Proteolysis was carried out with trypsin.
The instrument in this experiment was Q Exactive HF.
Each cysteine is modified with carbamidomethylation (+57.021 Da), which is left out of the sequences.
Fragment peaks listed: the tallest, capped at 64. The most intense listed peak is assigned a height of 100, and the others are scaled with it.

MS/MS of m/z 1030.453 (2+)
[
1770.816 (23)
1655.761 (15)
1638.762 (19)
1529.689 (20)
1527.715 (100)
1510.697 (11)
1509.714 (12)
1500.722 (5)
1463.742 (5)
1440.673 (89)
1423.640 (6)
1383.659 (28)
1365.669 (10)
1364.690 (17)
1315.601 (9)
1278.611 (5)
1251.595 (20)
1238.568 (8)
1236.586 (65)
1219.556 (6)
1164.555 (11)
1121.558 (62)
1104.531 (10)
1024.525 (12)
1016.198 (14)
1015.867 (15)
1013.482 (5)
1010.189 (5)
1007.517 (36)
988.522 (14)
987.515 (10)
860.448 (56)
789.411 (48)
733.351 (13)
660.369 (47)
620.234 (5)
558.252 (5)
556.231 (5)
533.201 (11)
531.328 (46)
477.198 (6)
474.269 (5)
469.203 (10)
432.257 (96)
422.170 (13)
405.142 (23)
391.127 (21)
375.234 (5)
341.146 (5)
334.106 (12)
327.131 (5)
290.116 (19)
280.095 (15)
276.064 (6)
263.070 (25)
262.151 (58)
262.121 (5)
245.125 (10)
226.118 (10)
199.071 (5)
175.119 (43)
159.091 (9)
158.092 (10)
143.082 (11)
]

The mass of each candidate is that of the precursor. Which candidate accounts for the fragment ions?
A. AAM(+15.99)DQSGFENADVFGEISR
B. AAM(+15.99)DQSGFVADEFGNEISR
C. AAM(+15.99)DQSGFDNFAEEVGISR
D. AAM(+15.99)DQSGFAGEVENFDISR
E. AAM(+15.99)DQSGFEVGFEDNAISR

Answer: C, AAM(+15.99)DQSGFDNFAEEVGISR. b and y ion matches: 14 for A, 14 for B, 20 for C, 14 for D and 14 for E.

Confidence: 99%
Ion assignments: 175.12 is y1+ | 262.15 is y2+ | 375.23 is y3+ | 432.26 is y4+ | 531.33 is y5+ | 660.37 is y6+ | 789.41 is y7+ | 860.45 is y8+ | 1007.52 is y9+ | 1121.56 is y10+ | 1236.59 is y11+ | 1383.66 is y12+ | 1440.67 is y13+ | 1527.72 is y14+ | 1655.76 is y15+ | 143.08 is b2+ | 290.12 is b3+ | 405.14 is b4+ | 533.20 is b5+ | 620.23 is b6+ | 158.09 is y1-NH3+ | 245.13 is y2-NH3+ | 1104.53 is y10-NH3+ | 1219.56 is y11-NH3+ | 1423.64 is y13-NH3+ | 226.12 is b3-CH4SO+ | 341.15 is b4-CH4SO+ | 469.20 is b5-CH4SO+ | 262.12 is a3+ | 263.07 is internal M(+15.99)D | 334.11 is internal AM(+15.99)D | 391.13 is internal M(+15.99)DQ | 477.20 is internal FAEE